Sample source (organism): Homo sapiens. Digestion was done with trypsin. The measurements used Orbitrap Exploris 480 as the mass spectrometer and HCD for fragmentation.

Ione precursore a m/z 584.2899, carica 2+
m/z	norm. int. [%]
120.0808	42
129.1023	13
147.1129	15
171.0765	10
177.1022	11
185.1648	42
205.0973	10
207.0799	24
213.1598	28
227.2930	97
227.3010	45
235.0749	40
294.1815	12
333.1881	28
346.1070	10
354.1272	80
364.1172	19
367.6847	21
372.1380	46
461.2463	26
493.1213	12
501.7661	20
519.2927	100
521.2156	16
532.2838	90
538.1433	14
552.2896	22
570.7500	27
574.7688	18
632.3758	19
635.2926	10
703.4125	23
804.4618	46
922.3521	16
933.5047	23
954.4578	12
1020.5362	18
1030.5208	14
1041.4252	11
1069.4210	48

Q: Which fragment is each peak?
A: y1 at 147.11; y2 at 294.18; y5 at 519.29; y6 at 632.38; y7 at 703.41; y8 at 804.46; y9 at 933.50; y10 at 1020.54; b2 at 235.07; b3 at 364.12; y1-H2O at 129.10; y10-H2O++ at 501.77; b2-CH4SO at 171.08; b3-H2O at 346.11; a2 at 207.08; parent-CH4SO++ at 552.29; immonium F at 120.08

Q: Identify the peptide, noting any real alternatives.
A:
1. M(ox)SETALPGAFK | confident, 99%

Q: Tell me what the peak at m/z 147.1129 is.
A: m/z 147.1129 = y1; the last residue (K), charge 1+.

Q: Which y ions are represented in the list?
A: y1, y2, y5, y6, y7, y8, y9 and y10.